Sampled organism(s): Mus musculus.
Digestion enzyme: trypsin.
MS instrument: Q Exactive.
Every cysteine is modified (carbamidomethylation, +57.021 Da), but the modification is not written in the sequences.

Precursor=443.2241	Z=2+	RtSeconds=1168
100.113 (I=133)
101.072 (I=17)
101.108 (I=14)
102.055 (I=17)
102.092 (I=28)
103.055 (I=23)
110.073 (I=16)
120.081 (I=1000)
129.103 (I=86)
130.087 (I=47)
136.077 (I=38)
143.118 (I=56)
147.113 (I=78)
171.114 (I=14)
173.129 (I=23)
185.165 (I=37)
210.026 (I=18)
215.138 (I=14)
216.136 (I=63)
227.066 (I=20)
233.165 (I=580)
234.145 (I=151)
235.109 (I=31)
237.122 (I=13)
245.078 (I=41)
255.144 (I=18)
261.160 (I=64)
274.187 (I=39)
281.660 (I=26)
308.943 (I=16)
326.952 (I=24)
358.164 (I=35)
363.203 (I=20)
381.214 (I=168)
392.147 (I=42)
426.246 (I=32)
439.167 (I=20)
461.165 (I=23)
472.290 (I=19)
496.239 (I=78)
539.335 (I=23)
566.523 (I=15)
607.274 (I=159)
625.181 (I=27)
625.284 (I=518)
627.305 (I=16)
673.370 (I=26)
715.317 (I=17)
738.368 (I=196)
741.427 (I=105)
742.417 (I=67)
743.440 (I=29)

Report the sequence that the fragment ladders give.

For the precursor at m/z 443.2241 in charge state 2+, the neutral mass is 884.434 Da.

The y ions, taken from the C-terminus, build up from water plus a proton (19.018):
y1 147.113: +128.095 = K
y2 234.145: +87.032 = S
y3 381.214: +147.069 = F
y4 496.239: +115.025 = D
y5 625.284: +129.045 = E
y6 738.368: +113.084 = L/I
Beyond the last y ion, up to the whole peptide (MH+): 147.07 = F

Answer: the peptide is FIEDFSK, with calculated mass 884.428 Da. The ladders do not distinguish L from I.

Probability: 99%
Explained peaks: 101.108 [immonium K], 102.055 [immonium E], 120.081 [immonium F], 129.103 [y1-H2O], 130.087 [y1-NH3], 147.113 [y1], 216.136 [y2-H2O], 227.066 [internal ED-H2O], 233.165 [a2], 234.145 [y2], 235.109 [internal FS], 245.078 [internal ED], 261.160 [b2], 358.164 [internal IED], 363.203 [y3-H2O], 381.214 [y3], 392.147 [internal EDF], 496.239 [y4], 607.274 [y5-H2O], 625.284 [y5], 738.368 [y6]